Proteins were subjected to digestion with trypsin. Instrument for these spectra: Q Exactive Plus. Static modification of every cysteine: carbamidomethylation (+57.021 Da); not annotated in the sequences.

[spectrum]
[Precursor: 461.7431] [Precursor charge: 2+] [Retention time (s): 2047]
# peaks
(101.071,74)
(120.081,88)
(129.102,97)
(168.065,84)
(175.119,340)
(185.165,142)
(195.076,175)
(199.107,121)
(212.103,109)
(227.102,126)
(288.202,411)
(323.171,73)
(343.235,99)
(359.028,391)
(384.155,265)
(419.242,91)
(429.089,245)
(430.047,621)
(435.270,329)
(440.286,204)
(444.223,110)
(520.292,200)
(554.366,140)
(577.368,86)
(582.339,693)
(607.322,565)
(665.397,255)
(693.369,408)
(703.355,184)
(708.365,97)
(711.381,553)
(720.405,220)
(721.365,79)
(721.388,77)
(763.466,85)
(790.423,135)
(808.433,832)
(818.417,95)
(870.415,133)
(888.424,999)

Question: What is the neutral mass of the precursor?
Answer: Neutral mass = 2 × (m/z − 1.00728) = 921.472 Da.

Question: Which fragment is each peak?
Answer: [(120.081, "Imm-F"), (175.119, "y1"), (195.076, "b2-NH3"), (199.107, "internal PE-CO"), (212.103, "b2"), (227.102, "internal PE"), (288.202, "y2"), (435.270, "y3"), (582.339, "y4"), (693.369, "y5-H2O"), (711.381, "y5"), (790.423, "y6-H2O"), (808.433, "y6")]

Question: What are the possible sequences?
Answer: {"NPEFFIR": 0.98}

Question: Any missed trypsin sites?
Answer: It has none.

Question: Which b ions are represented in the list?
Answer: b2.

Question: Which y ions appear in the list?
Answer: y1, y2, y3, y4, y5 and y6.